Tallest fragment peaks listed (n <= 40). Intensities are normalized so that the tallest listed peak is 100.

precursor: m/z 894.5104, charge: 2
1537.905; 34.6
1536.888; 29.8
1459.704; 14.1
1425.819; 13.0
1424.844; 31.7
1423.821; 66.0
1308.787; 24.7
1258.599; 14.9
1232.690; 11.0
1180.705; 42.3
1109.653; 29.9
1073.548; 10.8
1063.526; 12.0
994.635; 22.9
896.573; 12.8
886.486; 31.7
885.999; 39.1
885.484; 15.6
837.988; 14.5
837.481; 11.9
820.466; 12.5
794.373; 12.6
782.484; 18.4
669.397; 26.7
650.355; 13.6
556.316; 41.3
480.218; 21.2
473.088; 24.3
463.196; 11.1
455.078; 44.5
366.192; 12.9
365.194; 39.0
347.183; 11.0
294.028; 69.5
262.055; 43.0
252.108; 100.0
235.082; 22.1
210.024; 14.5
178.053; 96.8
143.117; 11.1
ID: NHIDKADVLLLGPQVR, 99%
PTMs: none | Calculated mass: 1787.0054 Da | Precursor error: +0.5 ppm | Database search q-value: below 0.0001 | Neutral mass: 1787.006 Da
Annotation:
1537.905; 34.6 <?>
1536.888; 29.8 <y14>
1459.704; 14.1 <?>
1425.819; 13.0 <?>
1424.844; 31.7 <?>
1423.821; 66.0 <y13>
1308.787; 24.7 <y12>
1258.599; 14.9 <?>
1232.690; 11.0 <b11>
1180.705; 42.3 <y11>
1109.653; 29.9 <y10>
1073.548; 10.8 <?>
1063.526; 12.0 <?>
994.635; 22.9 <y9>
896.573; 12.8 <?>
886.486; 31.7 <?>
885.999; 39.1 <parent-NH3++>
885.484; 15.6 <parent-H2O++>
837.988; 14.5 <y15++ isotope>
837.481; 11.9 <y15++>
820.466; 12.5 <?>
794.373; 12.6 <b7>
782.484; 18.4 <y7>
669.397; 26.7 <y6>
650.355; 13.6 <?>
556.316; 41.3 <y5>
480.218; 21.2 <b4>
473.088; 24.3 <?>
463.196; 11.1 <b4-NH3>
455.078; 44.5 <?>
366.192; 12.9 <?>
365.194; 39.0 <b3>
347.183; 11.0 <b3-H2O>
294.028; 69.5 <?>
262.055; 43.0 <?>
252.108; 100.0 <b2>
235.082; 22.1 <b2-NH3>
210.024; 14.5 <?>
178.053; 96.8 <?>
143.117; 11.1 <?>

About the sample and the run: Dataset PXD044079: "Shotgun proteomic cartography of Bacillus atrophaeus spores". The material is from Bacillus atrophaeus ATCC 9372. Sample conditions: strain: ATCC 9372; material: spores; extract: SDS-PAGE single band, trypsin digest. Digested with trypsin. Measurements were performed with Q Exactive HF as the instrument.